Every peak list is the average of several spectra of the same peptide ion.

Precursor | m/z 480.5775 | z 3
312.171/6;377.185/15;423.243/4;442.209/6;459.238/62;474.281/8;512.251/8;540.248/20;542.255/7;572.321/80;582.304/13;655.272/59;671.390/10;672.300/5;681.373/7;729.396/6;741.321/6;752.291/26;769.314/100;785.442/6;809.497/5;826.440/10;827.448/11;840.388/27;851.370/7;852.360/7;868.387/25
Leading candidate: RGYYDNVIFHR (prob. 0.99)
Mods: none
Explained intensity: 86%
Backbone bonds with an ion: 7 of 10
What each peak is: 769.314 -> b6; 572.321 -> y4; 459.238 -> y3; 655.272 -> b5; 840.388 -> a7; 752.291 -> b6-NH3; 868.387 -> b7; 540.248 -> b4; 377.185 -> b3; 671.390 -> y5; 512.251 -> a4; 852.360 -> b7-NH3 13C; 851.370 -> b7-NH3; 312.171 -> y2; 442.209 -> y3-NH3; 741.321 -> a6; 785.442 -> y6

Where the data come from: The sample comes from Zea mays. The fragments were produced by CID.